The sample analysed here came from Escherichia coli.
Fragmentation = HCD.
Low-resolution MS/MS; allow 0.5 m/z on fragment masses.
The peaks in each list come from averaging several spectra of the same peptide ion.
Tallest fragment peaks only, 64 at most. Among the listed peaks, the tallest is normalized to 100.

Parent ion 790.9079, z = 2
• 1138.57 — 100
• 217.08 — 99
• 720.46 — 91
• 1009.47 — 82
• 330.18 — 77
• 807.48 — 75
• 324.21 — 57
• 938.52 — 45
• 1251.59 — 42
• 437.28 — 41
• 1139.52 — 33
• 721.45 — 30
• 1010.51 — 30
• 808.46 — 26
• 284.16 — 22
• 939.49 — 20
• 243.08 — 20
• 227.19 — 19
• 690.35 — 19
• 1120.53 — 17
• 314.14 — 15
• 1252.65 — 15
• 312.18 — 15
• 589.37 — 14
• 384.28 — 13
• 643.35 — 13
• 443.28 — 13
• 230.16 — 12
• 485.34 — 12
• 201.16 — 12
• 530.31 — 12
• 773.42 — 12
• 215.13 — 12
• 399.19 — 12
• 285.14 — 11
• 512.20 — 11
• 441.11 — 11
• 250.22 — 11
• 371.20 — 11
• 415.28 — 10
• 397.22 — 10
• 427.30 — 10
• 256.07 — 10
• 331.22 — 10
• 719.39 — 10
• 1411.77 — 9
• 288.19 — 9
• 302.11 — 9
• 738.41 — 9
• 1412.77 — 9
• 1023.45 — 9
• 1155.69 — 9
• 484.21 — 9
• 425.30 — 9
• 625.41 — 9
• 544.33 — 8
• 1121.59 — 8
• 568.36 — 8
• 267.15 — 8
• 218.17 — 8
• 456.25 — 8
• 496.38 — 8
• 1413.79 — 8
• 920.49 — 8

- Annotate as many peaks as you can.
  437.28: y5 | 720.46: y7 | 807.48: y8 | 938.52: y9 | 1009.47: y10 | 1138.57: y11 | 1251.59: y12 | 217.08: b2 | 330.18: b3 | 443.28: b4 | 643.35: b6 | 243.08: y3-H2O | 920.49: y9-H2O | 1120.53: y11-H2O | 312.18: b3-H2O | 425.30: b4-H2O | 625.41: b6-H2O | 302.11: a3 | 415.28: a4 | 544.33: a5 | 721.45: y7 isotope | 808.46: y8 isotope | 939.49: y9 isotope | 1010.51: y10 isotope | 1121.59: y11-H2O isotope | 1139.52: y11 isotope | 1252.65: y12 isotope

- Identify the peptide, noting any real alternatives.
  SELLEAMSPWL(+6.02)GGGK, probability 0.99

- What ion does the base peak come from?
  m/z 1138.57 represents y11, namely the last 11 residues (EAMSPWLGGGK), charge 1+.

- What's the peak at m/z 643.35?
  m/z 643.35 = b6; the first 6 residues (SELLEA), charge 1+.

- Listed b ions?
  b2, b3, b4 and b6.

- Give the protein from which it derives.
  Cysteine desulfurase CsdA (csdA, Q46925), residues 236 to 250.